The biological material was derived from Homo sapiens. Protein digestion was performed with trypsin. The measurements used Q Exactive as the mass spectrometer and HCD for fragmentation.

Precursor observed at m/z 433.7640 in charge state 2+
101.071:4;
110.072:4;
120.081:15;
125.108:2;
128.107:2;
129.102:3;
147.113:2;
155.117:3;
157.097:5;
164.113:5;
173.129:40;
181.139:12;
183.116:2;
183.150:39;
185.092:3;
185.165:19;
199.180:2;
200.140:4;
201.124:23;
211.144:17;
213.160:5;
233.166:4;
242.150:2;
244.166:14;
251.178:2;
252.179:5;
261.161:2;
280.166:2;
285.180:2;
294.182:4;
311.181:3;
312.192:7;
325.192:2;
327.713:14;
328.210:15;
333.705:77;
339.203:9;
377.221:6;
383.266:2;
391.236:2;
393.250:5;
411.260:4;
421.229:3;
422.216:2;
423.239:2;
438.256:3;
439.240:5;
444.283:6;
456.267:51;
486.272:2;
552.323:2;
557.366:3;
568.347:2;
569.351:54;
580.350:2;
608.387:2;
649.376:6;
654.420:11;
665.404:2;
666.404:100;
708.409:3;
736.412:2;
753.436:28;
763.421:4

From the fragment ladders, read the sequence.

Precursor at m/z 433.7640 and 2+, hence neutral mass 865.513 Da.

The y-ion series, read from the C-terminus, with a start of 19.018 (water plus a proton):
y1 181.139: +162.121 = R(+6.02)
y2 328.210: +147.071 = F
y3 456.267: +128.057 = Q
y4 569.351: +113.084 = L/I
y5 666.404: +97.053 = P
y6 753.436: +87.032 = S
Interval from the last y ion to the full peptide (MH+): 113.08 = L/I

b ladder from the N-terminus, baseline proton = 1.007:
b2 201.124: +200.117 = a gap consistent with L/I + S, or T + V
b4 411.260: +210.136 = a gap consistent with L/I + P
End of the b ladder to MH+ - H2O: 437.25 = a gap, left open

The matched peptide reads ISPLQFR(+6) and has a calculated mass of 865.512 Da. Caveat: nothing in these steps tells L from I.

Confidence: 0.98
Annotation: 101.071 is Imm-Q; 120.081 is Imm-F; 157.097 is int(SP-CO); 164.113 is y1-NH3+; 173.129 is a2+; 181.139 is y1+; 183.116 is b2-H2O+; 183.150 is int(PL-CO); 185.092 is int(SP); 201.124 is b2+; 211.144 is int(PL); 242.150 is int(LQ); 280.166 is b3-H2O+; 285.180 is y4++; 311.181 is y2-NH3+; 325.192 is y5-NH3++; 328.210 is y2+; 333.705 is y5++; 339.203 is int(PLQ); 377.221 is y6++; 383.266 is a4+; 393.250 is b4-H2O+; 411.260 is b4+; 438.256 is y3-H2O+; 439.240 is y3-NH3+; 456.267 is y3+; 486.272 is int(PLQF); 552.323 is y4-NH3+; 569.351 is y4+; 649.376 is y5-NH3+; 666.404 is y5+; 736.412 is y6-NH3+; 753.436 is y6+